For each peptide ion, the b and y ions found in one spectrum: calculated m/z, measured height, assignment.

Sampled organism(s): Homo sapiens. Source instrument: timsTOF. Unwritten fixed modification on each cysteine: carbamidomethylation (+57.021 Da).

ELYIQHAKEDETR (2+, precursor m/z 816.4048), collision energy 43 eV
406.197	100	b3
519.281	72	b4
520.236	69	y4
649.279	70	y5
777.374	85	y6
848.411	31	y7
855.436	8	b7
985.470	76	y8
1113.528	22	y9
1226.612	49	y10

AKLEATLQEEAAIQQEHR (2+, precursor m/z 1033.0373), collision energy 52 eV
513.303	58	b5
569.279	57	y4
697.338	65	y5
727.435	40	b7
810.422	52	y6
881.459	42	y7
952.496	26	y8
1081.538	51	y9
1113.579	55	b10
1210.581	100	y10
1338.640	67	y11

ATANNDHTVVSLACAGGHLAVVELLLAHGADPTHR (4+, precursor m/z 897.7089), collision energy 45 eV
445.715	43	y8^2
481.234	72	y9^2
510.278	100	y4
537.776	56	y10^2
555.762	70	b11^2
587.242	35	b6
625.305	41	y5
696.342	40	y6
715.381	44	y13^2
724.301	35	b7
753.364	68	y7
764.915	50	y14^2
814.449	61	y15^2
849.968	30	y16^2
890.423	43	y8
945.450	87	b19^2
961.460	34	y9
980.968	42	b20^2
1003.550	75	y19^2
1067.579	68	y21^2
1074.544	20	y10
1080.037	44	b22^2
1144.558	48	b23^2
1147.595	28	y22^2
1183.113	63	y23^2
1187.628	28	y11
1239.655	37	y24^2

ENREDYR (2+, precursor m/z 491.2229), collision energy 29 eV
338.182	93	y2
400.194	12	b3
453.209	9	y3
529.237	8	b4
582.252	37	y4
644.263	100	b5
738.353	4	y5
807.327	10	b6

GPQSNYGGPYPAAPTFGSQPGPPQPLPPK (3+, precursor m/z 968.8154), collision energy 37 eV
514.300	100	y10^2
647.278	68	b6
650.356	72	y13^2
822.941	80	y16^2
873.519	9	y8
1021.437	78	b10
1027.594	55	y10
1155.652	39	y11
1260.564	59	b13

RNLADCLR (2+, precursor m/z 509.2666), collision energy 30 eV
448.234	32	y3
455.272	25	b4
570.299	100	b5
634.298	50	y5
730.330	34	b6
747.382	4	y6
843.414	22	b7
861.425	26	y7

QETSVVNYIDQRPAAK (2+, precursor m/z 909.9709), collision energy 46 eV
446.188	100	b4
542.341	41	y5
644.325	68	b6
670.399	77	y6
785.426	49	y7
898.510	56	y8
1061.574	11	y9
1175.617	91	y10
1274.685	48	y11

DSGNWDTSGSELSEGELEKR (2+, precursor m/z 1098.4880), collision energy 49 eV
374.131	100	b4
432.257	49	y3
545.341	61	y4
560.210	61	b5
675.237	67	b6
860.447	85	y7
947.479	60	y8
1060.563	59	y9
1636.766	55	y15

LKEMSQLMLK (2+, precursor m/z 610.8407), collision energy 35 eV
242.186	59	b2
371.229	100	b3
391.237	88	y3
502.269	51	b4
504.321	87	y4
632.380	34	y5
717.360	10	b6
719.412	85	y6
830.444	74	b7
850.453	63	y7
961.485	27	b8
979.495	100	y8
1107.590	13	y9

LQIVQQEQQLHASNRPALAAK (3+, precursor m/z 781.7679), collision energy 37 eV
242.150	41	b2
355.234	69	b3
570.361	55	y6
710.420	40	b6
726.462	17	y7
817.442	74	y15^2
881.471	93	y16^2
945.501	63	y17^2
995.035	46	y18^2
1051.577	45	y19^2
1063.577	100	b19^2
1115.606	43	y20^2